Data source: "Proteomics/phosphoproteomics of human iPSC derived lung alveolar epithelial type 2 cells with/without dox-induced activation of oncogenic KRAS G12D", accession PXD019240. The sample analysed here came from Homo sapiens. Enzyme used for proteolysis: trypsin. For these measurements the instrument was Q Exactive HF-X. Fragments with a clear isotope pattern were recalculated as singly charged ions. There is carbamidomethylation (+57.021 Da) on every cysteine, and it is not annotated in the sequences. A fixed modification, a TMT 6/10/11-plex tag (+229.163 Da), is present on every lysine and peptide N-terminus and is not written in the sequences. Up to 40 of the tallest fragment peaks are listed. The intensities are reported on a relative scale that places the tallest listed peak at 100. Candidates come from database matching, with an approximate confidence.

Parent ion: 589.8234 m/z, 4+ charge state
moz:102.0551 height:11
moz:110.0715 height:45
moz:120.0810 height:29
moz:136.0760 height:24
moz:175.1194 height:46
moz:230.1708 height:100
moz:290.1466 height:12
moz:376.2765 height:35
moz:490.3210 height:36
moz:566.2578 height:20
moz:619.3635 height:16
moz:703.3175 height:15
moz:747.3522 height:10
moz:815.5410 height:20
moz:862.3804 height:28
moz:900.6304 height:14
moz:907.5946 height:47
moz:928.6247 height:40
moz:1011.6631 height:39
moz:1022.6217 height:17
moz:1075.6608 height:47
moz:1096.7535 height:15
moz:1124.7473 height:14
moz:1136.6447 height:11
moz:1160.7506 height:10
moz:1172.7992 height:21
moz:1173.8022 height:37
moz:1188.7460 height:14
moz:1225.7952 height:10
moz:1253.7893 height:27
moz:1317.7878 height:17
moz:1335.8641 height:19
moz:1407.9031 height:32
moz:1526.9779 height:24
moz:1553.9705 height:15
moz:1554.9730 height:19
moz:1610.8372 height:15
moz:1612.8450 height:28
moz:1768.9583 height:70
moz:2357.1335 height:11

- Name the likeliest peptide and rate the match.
  IDKLM(ox)IEM(ox)DGTENK
Confidence in the match: 0.99

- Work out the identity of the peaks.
  102.0551 immonium E, 230.1708 whole tag, 376.2765 y1, 490.3210 y2, 619.3635 y3, 815.5410 b3, 900.6304 a4, 928.6247 b4, 1011.6631 b5-CH4SO, 1075.6608 b5, 1124.7473 b6-CH4SO, 1160.7506 a6, 1188.7460 b6, 1253.7893 b7-CH4SO, 1317.7878 b7